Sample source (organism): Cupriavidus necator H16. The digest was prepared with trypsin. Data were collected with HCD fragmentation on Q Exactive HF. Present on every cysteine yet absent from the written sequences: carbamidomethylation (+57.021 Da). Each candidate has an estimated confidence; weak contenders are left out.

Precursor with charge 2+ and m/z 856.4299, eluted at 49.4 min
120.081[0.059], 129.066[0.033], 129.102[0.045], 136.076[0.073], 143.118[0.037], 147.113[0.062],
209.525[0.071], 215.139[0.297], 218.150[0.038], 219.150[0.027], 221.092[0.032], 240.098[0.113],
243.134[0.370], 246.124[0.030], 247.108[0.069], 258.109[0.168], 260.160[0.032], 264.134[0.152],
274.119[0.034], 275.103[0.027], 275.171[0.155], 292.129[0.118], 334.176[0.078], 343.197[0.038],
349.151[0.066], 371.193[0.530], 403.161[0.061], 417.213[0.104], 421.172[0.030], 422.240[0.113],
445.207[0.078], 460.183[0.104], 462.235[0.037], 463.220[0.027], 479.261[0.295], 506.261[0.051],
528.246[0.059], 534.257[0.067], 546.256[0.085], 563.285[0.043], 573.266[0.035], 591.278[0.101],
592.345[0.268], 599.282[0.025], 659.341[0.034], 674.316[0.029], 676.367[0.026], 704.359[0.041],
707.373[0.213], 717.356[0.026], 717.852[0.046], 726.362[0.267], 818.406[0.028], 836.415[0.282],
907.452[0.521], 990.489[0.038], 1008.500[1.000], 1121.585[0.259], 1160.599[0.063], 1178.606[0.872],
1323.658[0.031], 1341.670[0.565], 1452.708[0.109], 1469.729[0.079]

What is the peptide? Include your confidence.
IEQYGLTAEDLGFGAK
Match probability: 99%
Next best: none

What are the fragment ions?
y1	147.113
y2	218.150
y3	275.171
y4	422.240
y5	479.261
y6	592.345
y7	707.373
y8	836.415
y9	907.452
y10	1008.500
y11	1121.585
y12	1178.606
y13	1341.670
y14	1469.729
b2	243.134
b3	371.193
b4	534.257
b5	591.278
b6	704.359
y1-18	129.102
y5-17	462.235
y8-18	818.406
y10-18	990.489
y12-18	1160.599
y13-18	1323.658
y14-17	1452.708
y14-18^2	726.362
b5-18	573.266
a2	215.139
a3	343.197
a4	506.261
a5	563.285
a6	676.367
internal-GA	129.066
internal-YG	221.092
internal-EQ-18	240.098
internal-EQ	258.109
internal-QY-28	264.134
internal-QY	292.129
internal-YGL	334.176
internal-QYG	349.151
internal-EQY-18	403.161
internal-EQY	421.172
imm F	120.081
imm Y	136.076